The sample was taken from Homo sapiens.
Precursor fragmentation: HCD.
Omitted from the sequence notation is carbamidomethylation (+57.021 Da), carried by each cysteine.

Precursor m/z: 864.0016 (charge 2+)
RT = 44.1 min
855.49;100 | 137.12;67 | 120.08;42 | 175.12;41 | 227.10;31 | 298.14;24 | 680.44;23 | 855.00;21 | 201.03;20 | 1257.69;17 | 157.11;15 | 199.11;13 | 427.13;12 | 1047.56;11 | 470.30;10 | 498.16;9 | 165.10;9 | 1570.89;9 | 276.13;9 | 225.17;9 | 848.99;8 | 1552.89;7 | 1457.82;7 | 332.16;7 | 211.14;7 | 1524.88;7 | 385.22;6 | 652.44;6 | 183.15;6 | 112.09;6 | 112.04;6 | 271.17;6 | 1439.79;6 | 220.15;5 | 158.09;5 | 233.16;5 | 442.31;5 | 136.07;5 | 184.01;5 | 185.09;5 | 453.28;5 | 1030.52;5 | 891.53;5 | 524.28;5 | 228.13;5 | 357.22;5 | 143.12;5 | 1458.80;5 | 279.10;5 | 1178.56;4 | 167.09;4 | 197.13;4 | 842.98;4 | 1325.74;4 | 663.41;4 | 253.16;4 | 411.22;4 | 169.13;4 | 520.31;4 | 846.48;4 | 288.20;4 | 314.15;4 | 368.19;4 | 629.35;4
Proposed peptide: RISLPLPNFSSLNLR
Confidence in the match: confident
PTMs: none
Monoisotopic mass: 1725.9890 Da
Error: -0.2 ppm
Intensity explained: 57%
From protein: Vimentin (VIM, P08670)
Protein positions: 410-424
Stretches of unproven order: I2-S3, P5-L6, P7-N8, F9-L12
Ion assignments:
  112.09 imm R-17
  120.08 imm F
  157.11 y1-18
  158.09 y1-17
  175.12 y1
  183.15 int. LP-28
  211.14 int. LP
  228.13 int. LN
  253.16 b2-17
  271.17 y2-17
  288.20 y2
  357.22 b3
  385.22 y3-17
  442.31 a4
  453.28 b4-17
  470.30 b4
  524.28 y9(2+)
  629.35 y11(2+)
  652.44 a6
  663.41 b6-17
  680.44 b6
  855.00 p-18(2+)
  855.49 p-17(2+)
  891.53 b8
  1030.52 y9-17
  1047.56 y9
  1257.69 y11
  1325.74 b12
  1439.79 b13
  1524.88 a14
  1552.89 b14
  1570.89 y14